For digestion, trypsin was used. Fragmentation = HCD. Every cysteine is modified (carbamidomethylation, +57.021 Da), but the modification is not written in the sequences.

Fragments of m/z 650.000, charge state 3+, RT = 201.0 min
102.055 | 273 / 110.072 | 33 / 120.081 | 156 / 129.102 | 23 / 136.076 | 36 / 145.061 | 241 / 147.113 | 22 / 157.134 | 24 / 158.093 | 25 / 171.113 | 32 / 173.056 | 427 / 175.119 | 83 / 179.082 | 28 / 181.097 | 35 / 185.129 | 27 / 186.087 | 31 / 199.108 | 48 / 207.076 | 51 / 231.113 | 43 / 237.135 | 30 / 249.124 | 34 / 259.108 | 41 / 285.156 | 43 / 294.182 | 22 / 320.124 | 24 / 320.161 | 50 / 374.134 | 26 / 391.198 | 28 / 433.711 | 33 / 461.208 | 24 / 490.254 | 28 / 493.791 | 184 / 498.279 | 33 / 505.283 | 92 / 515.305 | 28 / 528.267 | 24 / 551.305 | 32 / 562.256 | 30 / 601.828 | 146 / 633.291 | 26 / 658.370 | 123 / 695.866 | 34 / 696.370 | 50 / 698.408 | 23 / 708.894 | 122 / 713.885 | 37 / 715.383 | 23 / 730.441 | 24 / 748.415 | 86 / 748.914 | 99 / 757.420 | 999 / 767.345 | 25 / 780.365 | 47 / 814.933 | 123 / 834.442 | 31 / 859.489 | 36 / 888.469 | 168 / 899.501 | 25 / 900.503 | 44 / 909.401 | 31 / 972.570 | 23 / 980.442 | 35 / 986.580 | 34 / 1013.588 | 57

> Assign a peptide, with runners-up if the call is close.
[Carbamyl]-EFDPTITDASLSLPSRR
Confidence in the match: almost certain, 99%
Other possibilities: none close

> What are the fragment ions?
175.119: y1, 515.305: y4, 986.580: y9, 493.791: y9^2, 551.305: y10^2, 601.828: y11^2, 658.370: y12^2, 708.894: y13^2, 757.420: y14^2, 505.283: y14^3, 814.933: y15^2, 888.469: y16^2, 173.056: b1, 320.124: b2, 158.093: y1-NH3, 498.279: y4-NH3, 748.415: y14-H2O^2, 748.914: y14-NH3^2, 145.061: a1, 171.113: internal PT-CO, 181.097: internal PT-H2O, 199.108: internal PT, 528.267: internal PTITD, 102.055: immonium E, 120.081: immonium F